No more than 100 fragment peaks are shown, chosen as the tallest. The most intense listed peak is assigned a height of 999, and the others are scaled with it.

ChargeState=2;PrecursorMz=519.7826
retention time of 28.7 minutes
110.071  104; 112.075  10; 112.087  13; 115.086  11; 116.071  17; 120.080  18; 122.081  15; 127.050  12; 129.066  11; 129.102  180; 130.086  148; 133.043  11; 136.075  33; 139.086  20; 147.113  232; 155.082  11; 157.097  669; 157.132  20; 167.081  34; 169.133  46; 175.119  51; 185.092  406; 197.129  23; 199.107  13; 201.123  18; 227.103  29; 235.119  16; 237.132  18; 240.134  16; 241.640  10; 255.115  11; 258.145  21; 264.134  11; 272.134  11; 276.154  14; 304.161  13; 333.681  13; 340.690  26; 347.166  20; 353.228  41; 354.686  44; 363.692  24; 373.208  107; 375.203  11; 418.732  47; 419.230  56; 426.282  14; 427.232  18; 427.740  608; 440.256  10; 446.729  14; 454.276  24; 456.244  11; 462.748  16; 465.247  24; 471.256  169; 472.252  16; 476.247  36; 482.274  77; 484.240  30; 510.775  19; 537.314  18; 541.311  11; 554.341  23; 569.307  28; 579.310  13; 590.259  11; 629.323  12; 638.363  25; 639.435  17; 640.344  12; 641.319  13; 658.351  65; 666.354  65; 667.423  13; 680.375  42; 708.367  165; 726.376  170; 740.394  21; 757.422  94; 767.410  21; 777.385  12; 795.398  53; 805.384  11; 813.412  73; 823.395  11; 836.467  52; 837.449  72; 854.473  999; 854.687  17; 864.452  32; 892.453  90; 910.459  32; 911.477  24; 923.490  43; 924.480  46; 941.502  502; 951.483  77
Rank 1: PSPVREPEK (prob. 99%)
Precursor mass error: +0.1 ppm
Intensity explained: 79%
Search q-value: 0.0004
Protein match: Isocitrate dehydrogenase [NADP] (icd, Q1LJA8)
Position in protein: 138-146
Species: Cupriavidus metallidurans
Precursor neutral mass: 1037.551 Da
Peptide ends: one end was not made by the enzyme
Order taken from the database: none
Ions assigned:
112.087	R-NH3 immonium
129.102	y1-H2O
130.086	y1-NH3
147.113	y1
157.097	a2
167.081	b2-H2O
169.133	int(PV-CO)
185.092	b2
197.129	int(PV)
199.107	int(EP-CO)
227.103	int(EP)
258.145	y2-H2O
264.134	b3-H2O
276.154	y2
333.681	b6 2+
353.228	int(PVR)
373.208	y3
418.732	y7-H2O 2+
419.230	y7-NH3 2+
427.740	y7 2+
446.729	b8 2+
471.256	y8 2+
482.274	int(PVRE)
484.240	y4-H2O
510.775	prec-H2O 2+
537.314	b5
638.363	a6
640.344	y5-H2O
641.319	y5-NH3
658.351	y5
666.354	b6
708.367	int(PVREPE)
740.394	y6-NH3
757.422	y6
836.467	y7-H2O
837.449	y7-NH3
854.473	y7
864.452	a8
892.453	b8
923.490	y8-H2O
924.480	y8-NH3
941.502	y8

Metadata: Sample from Cupriavidus metallidurans CH34. The sample: medium: Tris-buffered mineral salt medium with sodium gluconate. Enzyme used for proteolysis: trypsin. Measured on Orbitrap Exploris 480 (HCD).